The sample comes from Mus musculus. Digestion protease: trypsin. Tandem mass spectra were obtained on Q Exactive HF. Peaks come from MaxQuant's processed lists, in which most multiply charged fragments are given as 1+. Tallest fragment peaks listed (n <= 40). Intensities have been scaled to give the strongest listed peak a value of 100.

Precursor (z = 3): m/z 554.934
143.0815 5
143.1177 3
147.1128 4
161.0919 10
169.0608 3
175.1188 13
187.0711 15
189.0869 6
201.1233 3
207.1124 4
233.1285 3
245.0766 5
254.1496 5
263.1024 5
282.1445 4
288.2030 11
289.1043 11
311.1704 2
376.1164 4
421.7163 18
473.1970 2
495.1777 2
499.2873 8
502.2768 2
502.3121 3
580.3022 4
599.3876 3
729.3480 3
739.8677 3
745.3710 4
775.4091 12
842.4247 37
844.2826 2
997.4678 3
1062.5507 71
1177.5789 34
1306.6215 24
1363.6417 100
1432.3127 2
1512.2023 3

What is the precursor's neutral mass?
By the relation M = (m/z − 1.00728) × 3, M is 1661.780 Da.

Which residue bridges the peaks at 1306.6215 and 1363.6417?
Taking the difference yields 57.0202, in agreement with glycine (G), residue mass 57.0215.

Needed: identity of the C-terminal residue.
It is arginine (R).

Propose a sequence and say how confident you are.
EGLGEDMRPFNELR
Probability: 0.99

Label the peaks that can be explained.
[(169.0608, "b2-H2O"), (175.1188, "y1"), (187.0711, "b2"), (245.0766, "ED internal"), (282.1445, "b3-H2O"), (288.2030, "y2"), (376.1164, "EDM internal"), (775.4091, "y6"), (1062.5507, "y8"), (1177.5789, "y9"), (1306.6215, "y10"), (1363.6417, "y11")]

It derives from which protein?
Protein TANC1 (Tanc1, Q0VGY8), residues 1319 to 1332.